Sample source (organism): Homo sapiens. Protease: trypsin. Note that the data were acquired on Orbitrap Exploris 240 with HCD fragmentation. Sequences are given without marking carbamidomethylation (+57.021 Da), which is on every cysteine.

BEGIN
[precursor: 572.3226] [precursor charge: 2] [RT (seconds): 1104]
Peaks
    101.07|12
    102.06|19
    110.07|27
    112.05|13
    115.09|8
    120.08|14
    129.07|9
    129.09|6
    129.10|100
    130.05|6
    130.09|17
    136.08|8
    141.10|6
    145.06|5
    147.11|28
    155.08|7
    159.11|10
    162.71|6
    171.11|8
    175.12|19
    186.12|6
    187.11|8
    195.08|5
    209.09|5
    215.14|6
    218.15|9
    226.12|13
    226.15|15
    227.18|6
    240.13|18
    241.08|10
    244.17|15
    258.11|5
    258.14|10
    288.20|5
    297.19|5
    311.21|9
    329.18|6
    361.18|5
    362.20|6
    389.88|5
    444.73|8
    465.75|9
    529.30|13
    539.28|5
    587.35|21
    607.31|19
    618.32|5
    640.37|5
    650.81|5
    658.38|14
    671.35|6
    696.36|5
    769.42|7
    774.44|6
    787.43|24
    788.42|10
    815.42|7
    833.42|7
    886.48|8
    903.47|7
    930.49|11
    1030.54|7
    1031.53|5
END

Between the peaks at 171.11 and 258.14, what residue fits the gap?
Subtraction gives 87.03, which matches the residue mass of serine (S) (87.03).

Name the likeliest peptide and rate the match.
LGSVEAPKTNK, probability 99%

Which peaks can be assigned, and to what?
129.10,y1-18
147.11,y1
787.43,y7
587.35,y5
102.06,Imm-E
240.13,b3-18
130.09,y1-17
658.38,y6
258.14,b3
171.11,b2
1030.54,y10
769.42,y7-18
362.20,y3
640.37,y6-18
297.19,internal APK
539.28,b6-18

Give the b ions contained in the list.
b2 and b3.

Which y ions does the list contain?
y1, y3, y5, y6, y7 and y10.

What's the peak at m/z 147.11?
m/z 147.11 = y1; the last residue (K), charge 1+.

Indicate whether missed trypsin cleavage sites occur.
n = 1; after K8.